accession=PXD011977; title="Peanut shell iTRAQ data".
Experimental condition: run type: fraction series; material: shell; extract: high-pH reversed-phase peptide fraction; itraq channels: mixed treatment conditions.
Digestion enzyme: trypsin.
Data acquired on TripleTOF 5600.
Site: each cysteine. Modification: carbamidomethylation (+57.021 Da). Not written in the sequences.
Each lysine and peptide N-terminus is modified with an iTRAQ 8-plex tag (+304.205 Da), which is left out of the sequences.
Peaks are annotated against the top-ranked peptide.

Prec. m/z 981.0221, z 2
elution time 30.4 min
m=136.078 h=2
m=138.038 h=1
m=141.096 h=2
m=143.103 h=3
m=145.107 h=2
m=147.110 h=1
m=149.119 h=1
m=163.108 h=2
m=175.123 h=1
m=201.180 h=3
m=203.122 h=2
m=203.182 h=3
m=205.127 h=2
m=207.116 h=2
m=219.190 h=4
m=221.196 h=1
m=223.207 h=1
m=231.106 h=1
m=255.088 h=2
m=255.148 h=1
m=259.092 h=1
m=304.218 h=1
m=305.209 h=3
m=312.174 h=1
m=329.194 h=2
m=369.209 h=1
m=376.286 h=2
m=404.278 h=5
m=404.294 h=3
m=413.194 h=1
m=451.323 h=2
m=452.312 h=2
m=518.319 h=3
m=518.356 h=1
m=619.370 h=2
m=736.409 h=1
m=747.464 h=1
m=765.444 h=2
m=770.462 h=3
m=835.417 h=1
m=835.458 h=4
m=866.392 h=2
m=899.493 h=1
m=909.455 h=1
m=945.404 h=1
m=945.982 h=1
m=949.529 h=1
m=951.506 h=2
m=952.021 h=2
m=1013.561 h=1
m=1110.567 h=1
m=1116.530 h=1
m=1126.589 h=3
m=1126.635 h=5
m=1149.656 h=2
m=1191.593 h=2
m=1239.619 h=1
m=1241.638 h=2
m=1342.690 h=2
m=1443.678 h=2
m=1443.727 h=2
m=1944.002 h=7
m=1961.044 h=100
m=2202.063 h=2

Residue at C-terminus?
The residue is arginine (R).

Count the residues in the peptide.
Residues: 16.

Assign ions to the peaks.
[(329.19, "y3 +GPR"), (770.46, "y8"), (899.49, "y9 +E"), (1126.64, "y11 +LN"), (1241.64, "y12 +D"), (1342.69, "y13 +T"), (1443.73, "y14 +T"), (404.28, "b1 +V"), (518.32, "b2 +N"), (619.37, "b3 +T"), (835.46, "b5 +TD"), (1191.59, "b8 +LNE"), (255.15, "y2-NH3"), (376.29, "a1"), (1961.04, "precursor"), (305.21, "intact tag")]

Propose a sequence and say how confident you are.
VNTTDLNEVASAIGPR
Match confidence: very strong, 99%